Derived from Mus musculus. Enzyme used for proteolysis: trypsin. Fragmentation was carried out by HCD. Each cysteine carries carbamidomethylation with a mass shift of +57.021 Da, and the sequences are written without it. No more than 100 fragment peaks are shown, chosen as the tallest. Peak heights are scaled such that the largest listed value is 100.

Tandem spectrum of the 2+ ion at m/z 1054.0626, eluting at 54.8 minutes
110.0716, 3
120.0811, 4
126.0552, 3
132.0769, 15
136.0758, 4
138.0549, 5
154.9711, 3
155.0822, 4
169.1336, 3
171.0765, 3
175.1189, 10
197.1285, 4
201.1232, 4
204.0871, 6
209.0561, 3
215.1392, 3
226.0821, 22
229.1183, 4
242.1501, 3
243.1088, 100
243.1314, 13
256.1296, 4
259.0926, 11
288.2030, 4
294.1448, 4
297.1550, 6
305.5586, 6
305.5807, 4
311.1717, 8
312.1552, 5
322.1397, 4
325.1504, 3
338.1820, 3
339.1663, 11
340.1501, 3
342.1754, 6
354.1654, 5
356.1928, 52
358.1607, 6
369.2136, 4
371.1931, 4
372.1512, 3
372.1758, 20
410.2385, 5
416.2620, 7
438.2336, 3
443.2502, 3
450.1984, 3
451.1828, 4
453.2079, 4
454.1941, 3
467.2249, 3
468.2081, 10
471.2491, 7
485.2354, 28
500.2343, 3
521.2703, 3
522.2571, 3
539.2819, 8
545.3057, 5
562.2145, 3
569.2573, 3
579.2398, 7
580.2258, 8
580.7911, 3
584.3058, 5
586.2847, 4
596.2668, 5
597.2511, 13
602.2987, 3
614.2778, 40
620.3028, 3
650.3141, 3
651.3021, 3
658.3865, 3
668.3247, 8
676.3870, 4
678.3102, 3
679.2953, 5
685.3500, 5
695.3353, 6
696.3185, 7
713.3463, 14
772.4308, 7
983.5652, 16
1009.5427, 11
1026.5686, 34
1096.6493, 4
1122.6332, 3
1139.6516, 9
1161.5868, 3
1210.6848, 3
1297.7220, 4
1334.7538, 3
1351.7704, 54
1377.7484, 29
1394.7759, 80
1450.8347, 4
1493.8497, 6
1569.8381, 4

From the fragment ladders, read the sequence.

The 2+ precursor ion, m/z 1054.0626, has neutral mass 2106.111 Da.

With water plus a proton (19.018) as the starting point, the y ladder from the C-terminus reads:
y1 175.1189: +156.1011 = R
y2 288.2030: +113.0841 = L/I
y3 416.2620: +128.0590 = Q
y4 545.3057: +129.0437 = E
y5 658.3865: +113.0808 = L/I
y6 772.4308: +114.0443 = N
y 1026.5686: +254.1378 = a stretch that the mass alone does not identify
y 1139.6516: +113.0830 = L/I
y 1210.6848: +71.0332 = A
y 1297.7220: +87.0372 = S
y 1394.7759: +97.0539 = P
y 1493.8497: +99.0738 = V
Step from the final y ion to the whole peptide (MH+): 613.27 = a stretch that the mass alone does not identify

b-ion series, N-terminus onward, starting at 1.007 (a proton):
b2 243.1088: +242.1015 = a gap that could be N + Q
b3 356.1928: +113.0840 = L/I
b4 485.2354: +129.0426 = E
b5 614.2778: +129.0424 = E
b6 713.3463: +99.0685 = V

Result: [242.1015 Da]LEEVPSAL[254.1378 Da]NLEQLR, incomplete where a mass is shown. I and L are not distinguished.

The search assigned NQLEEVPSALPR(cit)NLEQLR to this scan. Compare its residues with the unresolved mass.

- NQ: calculated 242.102, observed 242.1015
- PR(cit): calculated 254.138, observed 254.1378
Peptide mass: 2106.107 Da (calculated).

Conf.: fairly confident, 90%
Fragment assignments:
- 169.1336: internal VP-CO
- 175.1189: y1
- 197.1285: internal VP
- 201.1232: internal EV-CO
- 226.0821: b2-NH3
- 229.1183: internal EV
- 242.1501: internal QL
- 243.1088: b2
- 256.1296: internal PSA
- 259.0926: internal EE
- 288.2030: y2
- 338.1820: b3-H2O
- 339.1663: b3-NH3
- 340.1501: internal EEV-H2O
- 354.1654: internal LEE-H2O
- 356.1928: b3
- 358.1607: internal EEV
- 369.2136: internal PSAL
- 371.1931: internal QLE
- 372.1758: internal LEE
- 416.2620: y3
- 467.2249: b4-H2O
- 468.2081: b4-NH3
- 485.2354: b4
- 500.2343: internal QLEE
- 545.3057: y4
- 586.2847: a5
- 596.2668: b5-H2O
- 597.2511: b5-NH3
- 614.2778: b5
- 658.3865: y5
- 685.3500: a6
- 695.3353: b6-H2O
- 696.3185: b6-NH3
- 713.3463: b6
- 772.4308: y6
- 1009.5427: y8-NH3
- 1026.5686: y8
- 1122.6332: y9-NH3
- 1139.6516: y9
- 1161.5868: b11-NH3
- 1210.6848: y10
- 1297.7220: y11
- 1377.7484: y12-NH3
- 1394.7759: y12
- 1493.8497: y13